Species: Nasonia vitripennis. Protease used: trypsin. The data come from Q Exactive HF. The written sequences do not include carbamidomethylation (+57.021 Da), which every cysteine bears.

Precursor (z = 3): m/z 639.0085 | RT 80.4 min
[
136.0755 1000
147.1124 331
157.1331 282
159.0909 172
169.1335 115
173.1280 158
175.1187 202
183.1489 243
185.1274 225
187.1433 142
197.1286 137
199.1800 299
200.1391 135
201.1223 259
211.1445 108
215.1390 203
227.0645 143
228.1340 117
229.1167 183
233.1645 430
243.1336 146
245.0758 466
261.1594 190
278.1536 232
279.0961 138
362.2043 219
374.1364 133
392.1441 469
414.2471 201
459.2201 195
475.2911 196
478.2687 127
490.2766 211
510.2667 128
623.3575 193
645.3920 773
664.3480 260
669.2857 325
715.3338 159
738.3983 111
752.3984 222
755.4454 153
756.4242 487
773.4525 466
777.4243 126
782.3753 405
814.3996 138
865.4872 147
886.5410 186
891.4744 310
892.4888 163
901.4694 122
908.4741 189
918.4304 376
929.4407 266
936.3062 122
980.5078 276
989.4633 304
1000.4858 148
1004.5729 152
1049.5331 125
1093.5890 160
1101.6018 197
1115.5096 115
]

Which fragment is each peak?
147.1124 = y1 +K, 278.1536 = y2 +M, 478.2687 = y4 +SI, 664.3480 = y5 +W, 777.4243 = y6 +L, 891.4744 = y7 +N, 1004.5729 = y8 +L, 1101.6018 = y9 +P, 738.3983 = y12 2+ +PNY, 908.4741 = y15 2+ +PDK, 197.1286 = b2 +VP, 814.3996 = b7, 169.1335 = a2, 136.0755 = imm Y, 159.0909 = imm W

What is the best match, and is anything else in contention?
1. VPDKPNYPLNLWSIMK [confident]